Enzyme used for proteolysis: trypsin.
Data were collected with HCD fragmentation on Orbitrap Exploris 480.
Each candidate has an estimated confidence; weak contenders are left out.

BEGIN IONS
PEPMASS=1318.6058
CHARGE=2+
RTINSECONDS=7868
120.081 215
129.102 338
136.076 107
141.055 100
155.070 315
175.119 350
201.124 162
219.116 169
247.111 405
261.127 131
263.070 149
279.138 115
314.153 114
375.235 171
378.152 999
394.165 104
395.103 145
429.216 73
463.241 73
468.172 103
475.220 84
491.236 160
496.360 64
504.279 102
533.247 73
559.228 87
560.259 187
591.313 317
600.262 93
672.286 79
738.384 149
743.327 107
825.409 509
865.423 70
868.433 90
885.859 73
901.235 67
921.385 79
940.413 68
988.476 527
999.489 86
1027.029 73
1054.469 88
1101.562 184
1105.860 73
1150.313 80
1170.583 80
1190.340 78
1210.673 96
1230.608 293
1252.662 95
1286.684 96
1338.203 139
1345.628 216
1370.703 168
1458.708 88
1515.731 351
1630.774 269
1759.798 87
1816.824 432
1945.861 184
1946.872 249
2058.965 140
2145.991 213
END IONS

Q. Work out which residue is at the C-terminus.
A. R (arginine).

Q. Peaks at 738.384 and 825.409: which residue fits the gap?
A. Gap 87.025: serine (S), residue mass 87.032.

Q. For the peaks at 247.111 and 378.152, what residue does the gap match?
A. The peaks are 131.041 apart, matching methionine (M) with residue mass 131.040.

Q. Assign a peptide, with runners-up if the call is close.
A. M(ox)VMISLEGEDGLDEIYSFSESLR
Confidence: 0.95

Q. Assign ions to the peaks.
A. 120.08 Imm-F | 136.08 Imm-Y | 175.12 y(1) | 201.12 IS internal | 219.12 a(2) | 247.11 b(2) | 314.15 b(3)-64 | 375.24 y(3) | 378.15 b(3) | 463.24 a(4) | 491.24 b(4) | 504.28 y(4) | 560.26 b(5)-18 | 591.31 y(5) | 738.38 y(6) | 825.41 y(7) | 988.48 y(8) | 1101.56 y(9) | 1230.61 y(10) | 1345.63 y(11) | 1458.71 y(12) | 1515.73 y(13) | 1630.77 y(14) | 1759.80 y(15) | 1816.82 y(16) | 1945.86 y(17) | 1946.87 y(17) isotope | 2058.97 y(18) | 2145.99 y(19)